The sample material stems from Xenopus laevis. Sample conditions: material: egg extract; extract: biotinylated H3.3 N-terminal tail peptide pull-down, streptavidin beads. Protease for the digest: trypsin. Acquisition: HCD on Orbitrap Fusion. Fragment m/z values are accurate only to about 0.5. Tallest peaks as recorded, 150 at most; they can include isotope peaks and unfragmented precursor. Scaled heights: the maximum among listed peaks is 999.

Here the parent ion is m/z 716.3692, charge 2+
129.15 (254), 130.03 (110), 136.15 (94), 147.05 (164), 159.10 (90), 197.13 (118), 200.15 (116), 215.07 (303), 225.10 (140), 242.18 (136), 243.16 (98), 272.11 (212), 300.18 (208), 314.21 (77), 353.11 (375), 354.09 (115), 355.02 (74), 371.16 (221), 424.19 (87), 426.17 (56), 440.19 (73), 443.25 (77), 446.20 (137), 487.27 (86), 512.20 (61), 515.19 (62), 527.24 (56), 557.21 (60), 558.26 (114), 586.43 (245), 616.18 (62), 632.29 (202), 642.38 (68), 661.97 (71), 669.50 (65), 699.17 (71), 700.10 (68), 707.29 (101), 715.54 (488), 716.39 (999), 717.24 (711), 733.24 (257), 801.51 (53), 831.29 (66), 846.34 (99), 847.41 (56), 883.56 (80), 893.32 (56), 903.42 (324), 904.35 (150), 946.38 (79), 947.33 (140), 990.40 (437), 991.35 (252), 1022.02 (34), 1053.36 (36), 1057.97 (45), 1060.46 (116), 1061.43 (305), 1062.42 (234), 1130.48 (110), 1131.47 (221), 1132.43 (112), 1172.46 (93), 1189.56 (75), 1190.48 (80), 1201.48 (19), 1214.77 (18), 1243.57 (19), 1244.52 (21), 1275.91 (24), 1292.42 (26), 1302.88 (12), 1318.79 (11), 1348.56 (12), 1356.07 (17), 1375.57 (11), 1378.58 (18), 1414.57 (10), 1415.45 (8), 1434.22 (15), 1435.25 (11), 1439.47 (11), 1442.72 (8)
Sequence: ELQASGLTGEALDK
Certainty: 95%
Other possibilities: none
Molecular formula: C60H102N16O24; Precursor mass error: -1.0 ppm; Backbone bonds with an ion: 9 of 13; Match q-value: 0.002; Taxon: Xenopus laevis; Neutral mass: 1430.724 Da
Labelled peaks:
* 129.15 = y1-H2O
* 147.05 = y1
* 215.07 = a2
* 225.10 = b2-H2O
* 353.11 = b3-H2O
* 371.16 = b3
* 424.19 = b4-H2O
* 443.25 = y9-H2O 2+
* 446.20 = y4
* 512.20 = b5-NH3
* 557.21 = y5-H2O
* 558.26 = a6 or y5-NH3
* 632.29 = y6
* 699.17 = b7
* 707.29 = prec-H2O 2+
* 733.24 = y7
* 846.34 = y8
* 847.41 = y8 isotope
* 903.42 = y9
* 904.35 = y9 isotope
* 990.40 = y10
* 991.35 = y10 isotope
* 1061.43 = y11
* 1062.42 = y11 isotope
* 1172.46 = y12-NH3
* 1189.56 = y12